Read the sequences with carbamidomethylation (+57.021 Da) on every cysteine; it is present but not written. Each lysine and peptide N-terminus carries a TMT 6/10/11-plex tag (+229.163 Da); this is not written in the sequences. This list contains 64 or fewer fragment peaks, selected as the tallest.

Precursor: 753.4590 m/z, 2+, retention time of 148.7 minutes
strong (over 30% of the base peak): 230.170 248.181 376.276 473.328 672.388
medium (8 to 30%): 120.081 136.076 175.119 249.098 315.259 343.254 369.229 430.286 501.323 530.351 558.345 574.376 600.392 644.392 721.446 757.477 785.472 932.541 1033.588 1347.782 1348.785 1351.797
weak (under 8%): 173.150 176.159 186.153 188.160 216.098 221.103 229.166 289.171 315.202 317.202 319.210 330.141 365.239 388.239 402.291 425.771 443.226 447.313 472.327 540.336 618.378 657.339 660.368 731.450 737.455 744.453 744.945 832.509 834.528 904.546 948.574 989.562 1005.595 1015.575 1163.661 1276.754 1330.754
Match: LSQNLFTPK
Certainty: confident
Chemical formula: C64[13C]8H118N14[15N]2O18
Theoretical neutral mass: 1504.9019 Da
Precursor mass error: +1.0 ppm
Intensity explained: 68%
Backbone bonds with an ion: 8 of 8
Source protein: Dolichyl-diphosphooligosaccharide--protein glycosyltransferase subunit 2 (RPN2, P04844)
Organism: Homo sapiens
Order not shown by the fragments: none
Explained peaks:
| m/z | ion |
|---|---|
| 376.276 | y1 |
| 473.328 | y2 |
| 574.376 | y3 |
| 721.446 | y4 |
| 834.528 | y5 |
| 948.574 | y6 |
| 1163.661 | y8 |
| 343.254 | b1 |
| 430.286 | b2 |
| 558.345 | b3 |
| 672.388 | b4 |
| 785.472 | b5 |
| 932.541 | b6 |
| 1033.588 | b7 |
| 540.336 | b3-H2O |
| 1015.575 | b7-H2O |
| 315.259 | a1 |
| 402.291 | a2 |
| 530.351 | a3 |
| 644.392 | a4 |
| 757.477 | a5 |
| 904.546 | a6 |
| 1005.595 | a7 |
| 744.453 | precursor-H2O^2+ |
| 744.945 | precursor-NH3^2+ |
| 216.098 | int. SQ |
| 330.141 | int. SQN |
| 443.226 | int. SQNL |
| 120.081 | immonium F |
| 230.170 | tag ion |

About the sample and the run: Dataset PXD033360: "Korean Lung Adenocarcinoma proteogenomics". This sample is of Homo sapiens origin. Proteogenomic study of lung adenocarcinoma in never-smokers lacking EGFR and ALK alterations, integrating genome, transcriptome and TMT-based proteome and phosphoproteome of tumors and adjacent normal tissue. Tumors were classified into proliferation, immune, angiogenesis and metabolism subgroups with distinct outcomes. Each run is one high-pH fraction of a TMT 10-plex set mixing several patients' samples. The sample: material: lung tissue; clinical group: never-smoker lung adenocarcinoma without EGFR or ALK alteration; extract: tryptic peptides, high-pH reversed-phase fraction, global proteome; fraction: 1. Cleavage enzyme: trypsin. The mass spectrometer used was Q Exactive, with HCD as the fragmentation method.